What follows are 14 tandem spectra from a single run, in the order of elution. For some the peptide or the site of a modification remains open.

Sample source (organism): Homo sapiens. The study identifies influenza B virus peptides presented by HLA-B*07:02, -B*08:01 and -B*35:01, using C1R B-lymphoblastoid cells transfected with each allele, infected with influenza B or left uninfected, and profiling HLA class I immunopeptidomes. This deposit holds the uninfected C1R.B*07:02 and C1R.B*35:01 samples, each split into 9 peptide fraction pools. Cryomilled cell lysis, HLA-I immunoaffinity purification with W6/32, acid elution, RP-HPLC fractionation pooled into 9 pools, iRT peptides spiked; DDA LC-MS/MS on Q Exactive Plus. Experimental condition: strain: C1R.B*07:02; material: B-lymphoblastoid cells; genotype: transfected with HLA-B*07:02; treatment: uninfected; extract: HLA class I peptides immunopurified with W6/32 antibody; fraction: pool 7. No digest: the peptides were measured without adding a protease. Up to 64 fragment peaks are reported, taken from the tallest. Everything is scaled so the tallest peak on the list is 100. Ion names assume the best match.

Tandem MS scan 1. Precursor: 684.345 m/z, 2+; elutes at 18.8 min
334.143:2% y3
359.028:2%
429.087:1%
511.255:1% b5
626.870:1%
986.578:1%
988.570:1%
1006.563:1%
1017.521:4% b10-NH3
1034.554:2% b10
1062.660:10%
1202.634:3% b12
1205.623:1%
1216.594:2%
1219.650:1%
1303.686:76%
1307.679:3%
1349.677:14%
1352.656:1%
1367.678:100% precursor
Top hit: APRADRAPAQPAM[Oxidation] - 0.90
Modified residues: oxidation on M13
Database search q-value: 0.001
Source protein: F-box/LRR-repeat protein 18 (FBXL18, Q96ME1)

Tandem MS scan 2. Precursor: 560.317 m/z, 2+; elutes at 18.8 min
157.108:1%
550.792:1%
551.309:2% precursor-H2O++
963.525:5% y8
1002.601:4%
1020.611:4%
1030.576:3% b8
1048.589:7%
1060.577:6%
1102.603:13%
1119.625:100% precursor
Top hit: RPYSRKLEA - 0.90
Modified residues: none
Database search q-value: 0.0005
Source protein: Metalloendopeptidase OMA1, mitochondrial (OMA1, Q96E52)

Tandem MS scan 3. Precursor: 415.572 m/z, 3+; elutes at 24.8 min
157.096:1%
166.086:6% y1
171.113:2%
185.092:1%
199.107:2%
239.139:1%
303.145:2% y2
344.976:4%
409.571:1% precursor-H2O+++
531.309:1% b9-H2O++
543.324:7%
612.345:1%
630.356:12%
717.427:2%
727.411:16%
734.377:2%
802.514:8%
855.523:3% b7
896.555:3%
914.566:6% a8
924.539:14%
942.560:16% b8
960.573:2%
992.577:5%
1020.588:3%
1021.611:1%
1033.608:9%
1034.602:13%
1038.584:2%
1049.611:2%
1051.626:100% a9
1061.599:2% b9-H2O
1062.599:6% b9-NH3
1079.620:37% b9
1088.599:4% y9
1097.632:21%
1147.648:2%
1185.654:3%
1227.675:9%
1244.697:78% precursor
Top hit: RPRKLGFSHF - 0.90
Modified residues: none
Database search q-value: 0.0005
Source protein: Liprin-beta-2 (PPFIBP2, Q8ND30)

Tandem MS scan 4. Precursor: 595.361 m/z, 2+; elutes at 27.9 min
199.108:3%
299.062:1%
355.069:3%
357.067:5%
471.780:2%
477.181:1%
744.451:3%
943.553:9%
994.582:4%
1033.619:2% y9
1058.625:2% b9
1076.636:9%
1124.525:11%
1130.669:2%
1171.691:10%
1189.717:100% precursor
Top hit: RPHVILREGL - 0.60

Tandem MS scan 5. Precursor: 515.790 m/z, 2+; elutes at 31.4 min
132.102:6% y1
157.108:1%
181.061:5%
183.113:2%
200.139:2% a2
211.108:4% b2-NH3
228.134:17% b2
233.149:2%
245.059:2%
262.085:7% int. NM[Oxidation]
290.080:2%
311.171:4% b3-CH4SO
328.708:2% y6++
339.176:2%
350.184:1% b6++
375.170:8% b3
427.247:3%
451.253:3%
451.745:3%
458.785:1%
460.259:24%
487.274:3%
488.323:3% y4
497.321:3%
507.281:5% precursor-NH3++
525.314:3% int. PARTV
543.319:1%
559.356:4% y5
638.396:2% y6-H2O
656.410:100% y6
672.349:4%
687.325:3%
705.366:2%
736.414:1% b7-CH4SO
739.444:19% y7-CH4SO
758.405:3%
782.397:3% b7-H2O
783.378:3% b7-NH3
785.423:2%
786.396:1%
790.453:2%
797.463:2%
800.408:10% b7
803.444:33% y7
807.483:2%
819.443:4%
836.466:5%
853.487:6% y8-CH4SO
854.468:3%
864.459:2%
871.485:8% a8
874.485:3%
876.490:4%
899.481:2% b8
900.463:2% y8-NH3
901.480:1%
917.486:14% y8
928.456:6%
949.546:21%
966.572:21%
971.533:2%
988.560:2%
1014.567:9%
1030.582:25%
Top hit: INM[Oxidation]PARTVL - 0.99
Modified residues: oxidation on M3
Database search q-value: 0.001
Source protein: Exosome RNA helicase MTR4 (MTREX, P42285)

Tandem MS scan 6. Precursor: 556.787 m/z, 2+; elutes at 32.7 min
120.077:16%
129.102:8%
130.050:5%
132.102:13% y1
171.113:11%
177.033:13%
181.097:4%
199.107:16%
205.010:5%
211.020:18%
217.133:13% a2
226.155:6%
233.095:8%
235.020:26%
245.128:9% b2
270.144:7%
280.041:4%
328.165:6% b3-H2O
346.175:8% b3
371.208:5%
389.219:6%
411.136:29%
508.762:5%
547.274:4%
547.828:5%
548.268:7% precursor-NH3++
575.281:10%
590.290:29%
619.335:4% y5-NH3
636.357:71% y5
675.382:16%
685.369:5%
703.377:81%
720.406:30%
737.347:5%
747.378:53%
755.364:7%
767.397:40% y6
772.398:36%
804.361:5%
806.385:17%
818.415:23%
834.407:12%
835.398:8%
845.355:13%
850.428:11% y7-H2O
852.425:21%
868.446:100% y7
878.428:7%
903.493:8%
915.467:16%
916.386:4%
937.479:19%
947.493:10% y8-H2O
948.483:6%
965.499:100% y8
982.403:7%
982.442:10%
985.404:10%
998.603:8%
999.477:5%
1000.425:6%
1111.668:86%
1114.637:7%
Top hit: FPTMPRHNL - 0.99
Modified residues: none
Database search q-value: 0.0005
Source protein: Acyl-CoA 6-desaturase (FADS2, O95864)

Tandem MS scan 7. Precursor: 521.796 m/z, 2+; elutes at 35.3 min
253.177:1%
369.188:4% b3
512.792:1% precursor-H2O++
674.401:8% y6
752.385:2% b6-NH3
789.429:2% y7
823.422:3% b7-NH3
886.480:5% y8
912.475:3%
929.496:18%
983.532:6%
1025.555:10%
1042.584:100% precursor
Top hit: RPDLRMAAI - 0.90
Modified residues: none
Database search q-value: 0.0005
Source protein: Large ribosomal subunit protein eL28 (RPL28, P46779)

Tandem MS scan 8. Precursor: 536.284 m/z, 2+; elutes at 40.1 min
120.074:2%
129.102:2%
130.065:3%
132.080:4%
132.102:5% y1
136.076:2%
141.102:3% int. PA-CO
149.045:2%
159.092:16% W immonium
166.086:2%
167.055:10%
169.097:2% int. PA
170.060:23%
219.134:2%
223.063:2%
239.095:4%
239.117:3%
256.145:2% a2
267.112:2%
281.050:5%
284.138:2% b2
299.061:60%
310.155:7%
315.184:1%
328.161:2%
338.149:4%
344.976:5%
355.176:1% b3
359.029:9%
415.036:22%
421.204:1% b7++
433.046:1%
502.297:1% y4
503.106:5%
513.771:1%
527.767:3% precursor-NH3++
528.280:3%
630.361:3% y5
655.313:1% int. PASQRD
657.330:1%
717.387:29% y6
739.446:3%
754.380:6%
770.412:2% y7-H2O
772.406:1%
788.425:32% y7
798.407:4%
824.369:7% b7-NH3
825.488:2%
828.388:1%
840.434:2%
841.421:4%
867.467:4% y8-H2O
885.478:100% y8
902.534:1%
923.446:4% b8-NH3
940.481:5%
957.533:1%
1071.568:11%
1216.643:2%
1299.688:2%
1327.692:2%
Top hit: WPASQRDVL - 0.99
Modified residues: none
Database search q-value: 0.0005
Source protein: Ceramide transfer protein (CERT1, Q9Y5P4)

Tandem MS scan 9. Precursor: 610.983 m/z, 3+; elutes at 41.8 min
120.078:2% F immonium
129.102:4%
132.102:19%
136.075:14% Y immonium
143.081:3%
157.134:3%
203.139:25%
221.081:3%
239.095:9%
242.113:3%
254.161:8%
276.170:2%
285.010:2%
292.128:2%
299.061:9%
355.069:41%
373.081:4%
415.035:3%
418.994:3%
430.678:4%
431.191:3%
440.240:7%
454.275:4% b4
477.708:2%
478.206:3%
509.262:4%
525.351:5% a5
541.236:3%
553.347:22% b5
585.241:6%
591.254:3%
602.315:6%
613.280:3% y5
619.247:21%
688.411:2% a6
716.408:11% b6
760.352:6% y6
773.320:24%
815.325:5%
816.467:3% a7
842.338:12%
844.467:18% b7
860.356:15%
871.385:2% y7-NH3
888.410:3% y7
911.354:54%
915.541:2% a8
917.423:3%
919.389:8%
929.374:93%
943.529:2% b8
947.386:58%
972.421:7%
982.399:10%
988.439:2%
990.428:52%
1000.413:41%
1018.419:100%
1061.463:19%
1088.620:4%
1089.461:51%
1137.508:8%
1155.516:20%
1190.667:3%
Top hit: TRPVVYQVQFKYTDS - 0.90
Modified residues: none
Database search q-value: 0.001
Source protein: Interferon gamma receptor 2 (IFNGR2, P38484)

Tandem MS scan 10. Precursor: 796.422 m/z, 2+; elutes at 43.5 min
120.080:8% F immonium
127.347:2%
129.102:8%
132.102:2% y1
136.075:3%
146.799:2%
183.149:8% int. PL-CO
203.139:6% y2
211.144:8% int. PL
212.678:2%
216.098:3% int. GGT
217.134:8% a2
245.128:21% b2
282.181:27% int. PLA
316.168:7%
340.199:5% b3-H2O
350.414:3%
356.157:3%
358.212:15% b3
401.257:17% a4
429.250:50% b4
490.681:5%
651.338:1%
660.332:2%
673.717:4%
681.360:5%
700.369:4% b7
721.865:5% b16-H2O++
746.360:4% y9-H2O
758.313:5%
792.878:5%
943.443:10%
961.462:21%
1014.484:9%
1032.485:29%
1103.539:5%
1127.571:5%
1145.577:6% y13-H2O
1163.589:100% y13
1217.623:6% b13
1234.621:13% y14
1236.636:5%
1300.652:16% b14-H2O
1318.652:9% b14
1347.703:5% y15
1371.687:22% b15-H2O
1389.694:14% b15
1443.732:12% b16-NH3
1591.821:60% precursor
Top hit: FPLAPSSKSTSGGTAAL - 0.99
Modified residues: none
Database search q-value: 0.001

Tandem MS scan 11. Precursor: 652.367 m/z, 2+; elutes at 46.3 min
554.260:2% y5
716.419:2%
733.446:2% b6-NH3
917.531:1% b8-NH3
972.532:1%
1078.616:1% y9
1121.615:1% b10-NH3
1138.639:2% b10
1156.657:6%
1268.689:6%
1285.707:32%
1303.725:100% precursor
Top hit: QPRRVLPSFGF - 0.90
Modified residues: none
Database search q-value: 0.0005
Source protein: Sentrin-specific protease 2 (SENP2, Q9HC62)

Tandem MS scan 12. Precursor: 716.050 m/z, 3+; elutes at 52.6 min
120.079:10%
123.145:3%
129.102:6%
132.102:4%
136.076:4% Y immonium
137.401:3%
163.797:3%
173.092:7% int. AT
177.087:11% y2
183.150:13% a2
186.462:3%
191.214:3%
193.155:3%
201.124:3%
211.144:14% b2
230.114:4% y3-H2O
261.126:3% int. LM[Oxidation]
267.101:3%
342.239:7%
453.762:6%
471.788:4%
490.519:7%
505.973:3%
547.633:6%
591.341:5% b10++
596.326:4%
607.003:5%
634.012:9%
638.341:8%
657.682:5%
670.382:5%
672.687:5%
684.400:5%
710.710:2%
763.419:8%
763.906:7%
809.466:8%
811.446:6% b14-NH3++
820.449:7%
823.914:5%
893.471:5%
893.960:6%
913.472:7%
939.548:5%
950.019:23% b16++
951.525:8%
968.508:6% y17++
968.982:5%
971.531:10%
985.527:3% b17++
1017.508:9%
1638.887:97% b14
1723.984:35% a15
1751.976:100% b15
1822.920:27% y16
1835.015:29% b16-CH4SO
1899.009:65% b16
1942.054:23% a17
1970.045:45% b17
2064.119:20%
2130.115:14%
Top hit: LPLPGYRVREITENLM[Oxidation]ATG - 0.90
Modified residues: oxidation on M16
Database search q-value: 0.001
Source protein: Plastin-2 (LCP1, P13796)

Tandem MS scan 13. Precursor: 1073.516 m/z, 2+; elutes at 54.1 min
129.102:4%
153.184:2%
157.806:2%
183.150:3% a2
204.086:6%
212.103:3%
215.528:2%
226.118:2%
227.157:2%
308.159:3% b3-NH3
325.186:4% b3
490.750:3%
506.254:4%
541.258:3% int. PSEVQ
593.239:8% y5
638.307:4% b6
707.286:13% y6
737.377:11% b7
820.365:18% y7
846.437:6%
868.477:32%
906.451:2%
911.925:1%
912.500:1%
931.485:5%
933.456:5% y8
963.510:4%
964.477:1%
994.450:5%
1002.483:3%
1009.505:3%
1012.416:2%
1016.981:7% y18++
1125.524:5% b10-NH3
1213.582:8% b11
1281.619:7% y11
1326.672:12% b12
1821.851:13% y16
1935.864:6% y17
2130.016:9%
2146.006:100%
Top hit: LPNPSEVQNYAILNKEDDS - 0.99
Modified residues: none
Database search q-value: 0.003
Source protein: Elongation factor G, mitochondrial (GFM1, Q96RP9)

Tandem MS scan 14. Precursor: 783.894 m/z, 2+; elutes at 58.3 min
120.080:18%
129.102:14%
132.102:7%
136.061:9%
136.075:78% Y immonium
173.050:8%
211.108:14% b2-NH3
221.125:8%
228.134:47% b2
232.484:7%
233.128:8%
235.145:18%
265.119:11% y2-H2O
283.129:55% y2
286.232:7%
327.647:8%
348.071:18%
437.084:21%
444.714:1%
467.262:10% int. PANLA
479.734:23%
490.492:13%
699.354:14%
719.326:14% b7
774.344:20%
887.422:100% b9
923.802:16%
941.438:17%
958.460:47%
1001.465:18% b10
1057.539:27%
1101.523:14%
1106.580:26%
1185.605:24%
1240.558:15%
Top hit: VQPYSGSPANLAVYT - 0.90
Modified residues: none
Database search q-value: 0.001
Source protein: Serine hydroxymethyltransferase, mitochondrial (SHMT2, P34897)